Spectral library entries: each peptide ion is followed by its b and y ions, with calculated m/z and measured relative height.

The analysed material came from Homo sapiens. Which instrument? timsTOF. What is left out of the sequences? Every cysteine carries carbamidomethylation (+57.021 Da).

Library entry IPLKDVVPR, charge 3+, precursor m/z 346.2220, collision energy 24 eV
272.172 73 "y2"
357.219 71 "y6²⁺"
371.240 30 "y3"
413.761 100 "y7²⁺"
462.287 63 "y8²⁺"
470.309 89 "y4"
567.350 38 "b5"
585.336 57 "y5"
666.419 48 "b6"
713.430 88 "y6"
826.515 38 "y7"

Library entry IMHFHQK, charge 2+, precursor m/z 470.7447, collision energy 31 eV
382.191 20 "b3"
412.230 37 "y3"
559.299 100 "y4"
696.358 54 "y5"
827.398 13 "y6"

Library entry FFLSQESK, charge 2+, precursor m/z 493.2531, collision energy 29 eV
234.145 31 "y2"
295.144 37 "b2"
363.187 28 "y3"
491.246 22 "y4"
578.278 100 "y5"
623.319 17 "b5"
691.362 70 "y6"
838.430 28 "y7"

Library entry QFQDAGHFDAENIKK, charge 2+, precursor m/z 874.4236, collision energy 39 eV
590.257 61 "b5"
647.278 49 "b6"
702.414 48 "y6"
817.441 63 "y7"
1101.569 41 "y9"
1117.470 100 "b10"
1158.590 67 "y10"
1229.627 88 "y11"
1246.512 45 "b11"

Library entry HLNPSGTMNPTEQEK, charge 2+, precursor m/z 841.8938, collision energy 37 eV
251.150 64 "b2"
365.193 51 "b3"
404.214 66 "y3"
533.257 100 "y4"
707.347 29 "b7"
952.431 55 "b9"
1318.594 42 "y12"
1432.637 28 "y13"

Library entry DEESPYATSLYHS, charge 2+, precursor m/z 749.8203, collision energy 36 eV
243.109 74 "y2"
374.119 44 "b3"
406.172 66 "y3"
461.151 25 "b4"
519.256 43 "y4"
558.204 75 "b5"
606.288 16 "y5"
707.336 100 "y6"
721.268 34 "b6"
778.373 36 "y7"
941.436 16 "y8"
1038.489 47 "y9"
1125.521 25 "y10"

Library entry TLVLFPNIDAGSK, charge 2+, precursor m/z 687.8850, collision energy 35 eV
291.166 24 "y3"
314.207 44 "b3"
362.203 32 "y4"
427.292 39 "b4"
477.230 24 "y5"
574.360 38 "b5"
590.314 21 "y6"
801.410 100 "y8"
948.479 21 "y9"
1061.563 76 "y10"
1160.631 56 "y11"

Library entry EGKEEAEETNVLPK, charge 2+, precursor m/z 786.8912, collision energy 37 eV
244.166 56 "y2"
315.166 73 "b3"
357.250 100 "y3"
573.251 76 "b5"
671.409 89 "y6"
800.451 83 "y7"
929.494 79 "y8"
1000.531 65 "y9"
1129.573 68 "y10"
1258.616 43 "y11"
1329.617 86 "b12"

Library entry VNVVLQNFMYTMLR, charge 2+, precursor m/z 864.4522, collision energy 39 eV
214.119 69 "b2"
288.203 46 "y2"
313.187 100 "b3"
412.255 47 "b4"
419.243 46 "y3"
520.291 35 "y4"
525.340 57 "b5"
653.398 35 "b6"
683.354 64 "y5"
767.441 21 "b7"
814.395 47 "y6"
914.509 24 "b8"
961.463 69 "y7"
1045.550 41 "b9"
1075.506 14 "y8"
1203.565 30 "y9"
1208.613 26 "b10"
1309.661 36 "b11"
1316.649 83 "y10"
1415.717 55 "y11"
1514.786 47 "y12"

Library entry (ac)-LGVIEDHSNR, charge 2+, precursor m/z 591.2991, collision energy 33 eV
213.123 22 "b2"
312.192 25 "b3"
376.194 14 "y3"
425.276 23 "b4"
513.253 24 "y4"
628.280 37 "y5"
757.322 100 "y6"
806.404 9 "b7"
870.406 44 "y7"
893.436 37 "b8"
969.475 31 "y8"
1007.479 10 "b9"
1026.496 9 "y9"

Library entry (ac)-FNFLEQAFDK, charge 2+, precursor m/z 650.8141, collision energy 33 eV
262.140 32 "y2"
304.129 33 "b2"
409.208 53 "y3"
451.198 47 "b3"
480.245 43 "y4"
564.282 40 "b4"
608.304 30 "y5"
693.324 22 "b5"
737.346 100 "y6"
850.430 54 "y7"
892.420 39 "b7"
997.499 49 "y8"

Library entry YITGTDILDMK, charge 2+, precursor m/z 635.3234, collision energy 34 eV
277.155 16 "b2"
278.153 27 "y2"
378.202 13 "b3"
393.180 9 "y3"
506.264 27 "y4"
619.348 5 "y5"
651.298 14 "b6"
734.375 20 "y6"
835.423 23 "y7"
892.444 27 "y8"
992.494 5 "b9"
993.492 100 "y9"
1106.576 7 "y10"